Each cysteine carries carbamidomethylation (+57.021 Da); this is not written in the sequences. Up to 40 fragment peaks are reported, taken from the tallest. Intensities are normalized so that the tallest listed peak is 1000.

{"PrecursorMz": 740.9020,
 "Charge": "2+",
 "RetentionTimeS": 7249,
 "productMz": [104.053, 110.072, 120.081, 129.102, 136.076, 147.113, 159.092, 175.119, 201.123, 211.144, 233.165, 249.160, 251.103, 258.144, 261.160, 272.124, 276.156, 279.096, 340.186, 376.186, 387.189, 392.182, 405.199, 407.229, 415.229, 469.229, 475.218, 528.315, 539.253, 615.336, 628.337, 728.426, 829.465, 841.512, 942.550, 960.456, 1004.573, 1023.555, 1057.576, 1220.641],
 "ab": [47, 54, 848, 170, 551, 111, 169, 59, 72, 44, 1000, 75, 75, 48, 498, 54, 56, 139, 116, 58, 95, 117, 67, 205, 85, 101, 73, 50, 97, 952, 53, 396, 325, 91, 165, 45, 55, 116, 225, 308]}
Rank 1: FLYDLTLPIEEK 0.99
Calculated mass: 1479.7861 Da
Mass error: +2.3 ppm
Bonds covered: 9 of 11
From protein: C-1-tetrahydrofolate synthase, cytoplasmic (NEMVEDRAFT_v1g158170, A7RG51)
Position in protein: 816-827
Organism: Nematostella vectensis
Ions assigned:
233.165 → a2
615.336 → y5
120.081 → immonium F
136.076 → immonium Y
261.160 → b2
728.426 → y6
829.465 → y7
1220.641 → y10
1057.576 → y9
129.102 → y1-H2O
942.550 → y8
279.096 → internal YD
392.182 → internal LYD
340.186 → internal PIE
147.113 → y1
469.229 → internal PIEE
539.253 → b4
387.189 → y3-H2O
251.103 → internal YD-CO
405.199 → y3
276.156 → y2
258.144 → y2-H2O
211.144 → internal LP

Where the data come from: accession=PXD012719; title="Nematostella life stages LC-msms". The origin of the sample is Nematostella vectensis. Digestion: trypsin. Data were collected with HCD fragmentation on Q Exactive.